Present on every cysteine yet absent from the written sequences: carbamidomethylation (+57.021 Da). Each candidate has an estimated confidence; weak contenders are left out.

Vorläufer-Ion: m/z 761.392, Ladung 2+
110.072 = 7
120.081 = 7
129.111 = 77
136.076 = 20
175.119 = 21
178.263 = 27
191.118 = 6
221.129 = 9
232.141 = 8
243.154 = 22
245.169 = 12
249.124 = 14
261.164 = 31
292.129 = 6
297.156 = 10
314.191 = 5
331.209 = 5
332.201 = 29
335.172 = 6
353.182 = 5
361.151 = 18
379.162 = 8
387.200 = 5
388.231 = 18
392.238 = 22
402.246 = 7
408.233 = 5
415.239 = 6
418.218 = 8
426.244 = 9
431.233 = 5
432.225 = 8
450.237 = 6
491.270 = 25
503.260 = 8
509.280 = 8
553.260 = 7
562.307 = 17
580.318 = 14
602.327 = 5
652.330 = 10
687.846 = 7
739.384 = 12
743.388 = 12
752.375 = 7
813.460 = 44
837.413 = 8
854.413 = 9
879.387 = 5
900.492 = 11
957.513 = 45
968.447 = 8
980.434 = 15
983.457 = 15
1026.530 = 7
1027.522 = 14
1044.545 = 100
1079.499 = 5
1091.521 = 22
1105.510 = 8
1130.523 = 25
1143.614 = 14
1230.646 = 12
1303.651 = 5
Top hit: AGYSVSGSPSNIAVGR [highly likely]
Mods: none; Chemical formula: C64H104N20O23; Calculated mass: 1520.7583 Da; Organism: Rhizobium etli; Observed mass: 1520.769 Da
Ion assignments: 136.076 -> imm. Y, 175.119 -> y1, 232.141 -> y2, 292.129 -> b3, 331.209 -> y3, 361.151 -> b4-H2O, 379.162 -> b4, 402.246 -> y4, 752.375 -> p-H2O++, 813.460 -> y8, 900.492 -> y9, 957.513 -> y10, 1026.530 -> y11-H2O, 1027.522 -> y11-NH3, 1044.545 -> y11, 1143.614 -> y12, 1230.646 -> y13

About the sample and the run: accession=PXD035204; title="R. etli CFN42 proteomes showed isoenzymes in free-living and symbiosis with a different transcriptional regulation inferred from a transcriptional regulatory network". Taxonomy: Rhizobium etli CFN 42. Recorded for this sample: strain: CFN42; material: free-living cells; setting: free-living culture; time: 6 h growth; medium: minimal medium with ammonium chloride and succinate. Cleavage enzyme: trypsin. Instrument used: LTQ. Fragmentation used: HCD.